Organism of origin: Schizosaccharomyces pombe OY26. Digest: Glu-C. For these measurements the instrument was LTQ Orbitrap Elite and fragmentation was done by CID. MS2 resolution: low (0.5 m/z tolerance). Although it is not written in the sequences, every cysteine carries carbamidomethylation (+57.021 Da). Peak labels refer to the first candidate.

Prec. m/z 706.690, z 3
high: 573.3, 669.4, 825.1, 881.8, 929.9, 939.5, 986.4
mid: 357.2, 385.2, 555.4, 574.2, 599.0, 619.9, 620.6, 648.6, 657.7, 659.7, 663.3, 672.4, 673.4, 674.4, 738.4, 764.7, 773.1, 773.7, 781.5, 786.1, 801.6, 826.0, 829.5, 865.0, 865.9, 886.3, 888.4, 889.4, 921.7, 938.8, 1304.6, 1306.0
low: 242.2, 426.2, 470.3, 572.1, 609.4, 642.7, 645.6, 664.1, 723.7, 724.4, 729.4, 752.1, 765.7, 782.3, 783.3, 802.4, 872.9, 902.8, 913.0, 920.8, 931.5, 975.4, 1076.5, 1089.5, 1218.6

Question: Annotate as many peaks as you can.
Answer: 573.3 [y(5)]; 672.4 [y(6)]; 801.6 [y(7)]; 888.4 [y(8)]; 975.4 [y(9)]; 1089.5 [y(10)]; 1218.6 [y(11)]; 781.5 [y(14)(2+)]; 825.1 [y(15)(2+)]; 881.8 [y(16)(2+)]; 938.8 [y(17)(2+)]; 669.4 [y(18)(3+)]; 242.2 [b(2)]; 357.2 [b(3)]; 470.3 [b(4)]; 659.7 [b(12)(2+)]; 773.7 [b(14)(2+)]; 921.7 [b(17)(2+)]; 986.4 [b(18)(2+)]; 657.7 [b(18)(3+)]; 929.9 [y(17)-H2O(2+)]; 574.2 [y(5) isotope]; 673.4 [y(6) isotope]; 802.4 [y(7) isotope]; 889.4 [y(8) isotope]

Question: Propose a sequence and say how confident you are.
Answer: IKDISSKQENSSEVPKAEE, 99%

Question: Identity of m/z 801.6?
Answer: m/z 801.6 is assigned as y(7), that is, the last 7 residues (EVPKAEE), charge 1+.